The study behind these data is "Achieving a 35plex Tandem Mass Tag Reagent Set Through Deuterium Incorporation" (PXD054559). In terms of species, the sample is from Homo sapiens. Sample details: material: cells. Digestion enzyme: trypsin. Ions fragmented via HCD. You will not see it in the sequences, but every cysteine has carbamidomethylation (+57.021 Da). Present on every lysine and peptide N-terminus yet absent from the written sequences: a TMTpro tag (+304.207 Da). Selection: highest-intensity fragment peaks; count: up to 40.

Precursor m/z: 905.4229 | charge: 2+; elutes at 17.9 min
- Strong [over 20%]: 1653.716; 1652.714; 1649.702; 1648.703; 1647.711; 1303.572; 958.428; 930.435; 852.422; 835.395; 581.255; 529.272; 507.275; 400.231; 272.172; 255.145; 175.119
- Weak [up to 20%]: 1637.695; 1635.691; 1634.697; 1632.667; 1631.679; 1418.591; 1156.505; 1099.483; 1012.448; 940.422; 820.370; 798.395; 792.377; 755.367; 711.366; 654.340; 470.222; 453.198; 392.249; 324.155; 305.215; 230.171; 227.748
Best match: SDFGSCPPEEQPR, 99%
Modified residues: only the fixed ones
Matched intensity: 61%
Bond coverage: 11 of 12
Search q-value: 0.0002
Source protein: Esterase OVCA2 (OVCA2, Q8WZ82)
Location: 59-71
Protein's organism: Homo sapiens
Measured neutral mass: 1808.831 Da
Residues whose order the peaks leave open: P8-E9
What each peak is: 1303.572: y11 | 852.422: y7 | 507.275: b2 | 529.272: y4 | 400.231: y3 | 835.395: y7-NH3 | 958.428: b6 | 255.145: y2-NH3 | 272.172: y2 | 581.255: int(PPEEQ) | 930.435: a6 | 175.119: y1 | 1156.505: y10 | 392.249: b1 | 711.366: b4 | 1012.448: y8 | 453.198: int(PPEE) | 798.395: b5 | 324.155: int(PPE) | 305.215: intact tag | 1418.591: y12 | 1099.483: y9 | 755.367: y6 | 940.422: b6-H2O | 654.340: b3